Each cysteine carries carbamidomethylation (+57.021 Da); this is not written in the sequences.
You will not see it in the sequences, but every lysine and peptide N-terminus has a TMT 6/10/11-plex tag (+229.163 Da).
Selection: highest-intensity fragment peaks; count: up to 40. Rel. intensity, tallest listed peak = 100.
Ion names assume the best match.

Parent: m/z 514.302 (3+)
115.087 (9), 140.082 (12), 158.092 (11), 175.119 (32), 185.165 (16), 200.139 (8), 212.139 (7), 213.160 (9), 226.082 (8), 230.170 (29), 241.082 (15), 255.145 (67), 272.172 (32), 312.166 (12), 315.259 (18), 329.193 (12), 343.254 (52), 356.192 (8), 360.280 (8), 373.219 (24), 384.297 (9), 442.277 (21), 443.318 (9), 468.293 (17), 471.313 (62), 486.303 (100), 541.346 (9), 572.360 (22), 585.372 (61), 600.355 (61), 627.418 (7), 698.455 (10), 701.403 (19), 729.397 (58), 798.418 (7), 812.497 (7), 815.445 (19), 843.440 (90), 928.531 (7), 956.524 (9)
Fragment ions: 486.303 = y4 | 843.440 = b5 | 255.145 = y2-NH3 | 471.313 = b2 | 585.372 = y5 | 600.355 = b3 | 729.397 = b4 | 343.254 = b1 | 272.172 = y2 | 175.119 = y1 | 230.170 = tag ion | 373.219 = y3 | 572.360 = a3 | 815.445 = a5 | 701.403 = a4 | 315.259 = a1 | 468.293 = y4-H2O | 185.165 = internal-LV-CO | 158.092 = y1-NH3 | 698.455 = y6 | 956.524 = b6 | 213.160 = internal-LV | 443.318 = a2 | 356.192 = y3-NH3 | 812.497 = y7 | 928.531 = a6
Possible identities: {"LQEENLVITPR": 0.99}
Theoretical neutral mass: 1539.8823 Da | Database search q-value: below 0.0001 | Taxon: Homo sapiens | Precursor neutral mass: 1539.884 Da | Stretches of unproven order: none

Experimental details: Organism(s): Homo sapiens. Proteins were proteolysed with trypsin. The peptide ions were fragmented by HCD; the mass spectrometer was Q Exactive HF.